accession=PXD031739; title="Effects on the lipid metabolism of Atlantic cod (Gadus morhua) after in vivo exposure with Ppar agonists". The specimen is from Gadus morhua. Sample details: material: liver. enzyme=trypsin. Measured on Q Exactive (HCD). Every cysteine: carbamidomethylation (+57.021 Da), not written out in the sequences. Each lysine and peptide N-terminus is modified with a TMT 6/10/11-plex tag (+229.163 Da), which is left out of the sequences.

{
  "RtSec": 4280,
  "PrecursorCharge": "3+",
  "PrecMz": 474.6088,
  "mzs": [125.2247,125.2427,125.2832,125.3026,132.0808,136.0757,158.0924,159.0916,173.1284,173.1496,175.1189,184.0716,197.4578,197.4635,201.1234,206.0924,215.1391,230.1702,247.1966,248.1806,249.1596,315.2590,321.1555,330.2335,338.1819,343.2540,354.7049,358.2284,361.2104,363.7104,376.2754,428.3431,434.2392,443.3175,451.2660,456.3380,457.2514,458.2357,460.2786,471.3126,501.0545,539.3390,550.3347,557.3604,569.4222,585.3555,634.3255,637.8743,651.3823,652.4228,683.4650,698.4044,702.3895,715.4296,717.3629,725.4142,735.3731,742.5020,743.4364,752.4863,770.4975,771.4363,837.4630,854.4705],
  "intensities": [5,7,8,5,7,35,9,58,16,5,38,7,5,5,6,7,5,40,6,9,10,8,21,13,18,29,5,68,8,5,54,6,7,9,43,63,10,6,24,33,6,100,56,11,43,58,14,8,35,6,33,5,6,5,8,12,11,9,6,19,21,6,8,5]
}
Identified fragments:
mz,ion
136.0757,immonium Y
158.0924,y1-NH3+
159.0916,immonium W
173.1284,int. TV-CO
175.1189,y1+
201.1234,int. TV
230.1702,whole tag
321.1555,y2-NH3+
330.2335,a1+
338.1819,y2+
358.2284,b1+
434.2392,y3-NH3+
443.3175,a2+
451.2660,y3+
471.3126,b2+
550.3347,y4+
557.3604,a3+
585.3555,b3+
651.3823,y5+
743.4364,a4+
771.4363,b4+
837.4630,y6+
854.4705,b5-H2O+
Proposed peptide: QINWTVLYR
Certainty: near certain, 99%
PTMs: only the fixed ones; Calculated monoisotopic mass: 1420.8030 Da; Matched intensity: 49%; Source protein: Large ribosomal subunit protein eL24 (RPL24, A0A8C4YZL5)
Another precursor seems to contribute: LIINSLYK (3+, m/z 474.64): y1+ 376.2754, b2+ 456.3380, y2+ 539.3390, b3+ 569.4222, y3+ 652.4228, b4+ 683.4650, b5+ 770.4975